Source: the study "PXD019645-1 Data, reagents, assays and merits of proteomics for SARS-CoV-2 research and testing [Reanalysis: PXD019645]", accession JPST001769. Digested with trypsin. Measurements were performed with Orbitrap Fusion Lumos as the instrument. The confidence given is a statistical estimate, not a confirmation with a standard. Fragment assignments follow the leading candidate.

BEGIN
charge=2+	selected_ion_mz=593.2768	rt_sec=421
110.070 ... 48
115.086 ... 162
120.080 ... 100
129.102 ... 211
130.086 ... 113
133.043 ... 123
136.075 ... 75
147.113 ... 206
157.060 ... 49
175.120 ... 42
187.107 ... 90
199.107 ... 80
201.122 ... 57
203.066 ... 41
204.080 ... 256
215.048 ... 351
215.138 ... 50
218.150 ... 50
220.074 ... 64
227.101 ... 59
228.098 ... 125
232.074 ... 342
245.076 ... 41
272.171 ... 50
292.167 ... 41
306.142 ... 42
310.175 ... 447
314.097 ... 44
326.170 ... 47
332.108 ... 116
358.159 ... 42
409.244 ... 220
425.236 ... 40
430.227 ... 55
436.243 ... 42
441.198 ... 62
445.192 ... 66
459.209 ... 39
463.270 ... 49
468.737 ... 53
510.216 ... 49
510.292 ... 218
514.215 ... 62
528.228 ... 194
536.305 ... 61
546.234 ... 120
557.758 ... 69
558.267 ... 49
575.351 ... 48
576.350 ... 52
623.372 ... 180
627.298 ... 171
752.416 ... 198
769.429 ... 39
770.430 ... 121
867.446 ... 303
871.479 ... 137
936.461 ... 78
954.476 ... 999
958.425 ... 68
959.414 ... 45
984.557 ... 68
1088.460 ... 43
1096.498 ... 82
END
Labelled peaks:
147.11	y1 +K
310.18	y2 +Y
409.24	y3 +V
510.29	y4 +T
623.37	y5 +L
752.42	y6 +E
867.45	y7 +D
954.48	y8 +S
557.76	y9 2+ +C[Carbamidomethyl]
232.07	b2 +AC[Carbamidomethyl]
129.10	y1-H2O
130.09	y1-NH3
292.17	y2-H2O
936.46	y8-H2O
468.74	y8-H2O 2+
1096.50	y9-H2O
204.08	a2
201.12	internal-TV
203.07	internal-SD
215.14	internal-LT
245.08	internal-DE
314.10	internal-SDE-H2O
332.11	internal-SDE
358.16	internal-DEL
445.19	internal-SDEL
459.21	internal-DELT
133.04	immonium C(cam)
136.08	immonium Y
Putative peptide: AC[Carbamidomethyl]SDELTVYK - 0.99
PTMs: carbamidomethylation on C2
Chemical formula: C50H80N12O19S
Monoisotopic mass: 1184.5383 Da
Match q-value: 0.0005
Neutral mass: 1184.539 Da
Order not fixed by the main ion series: none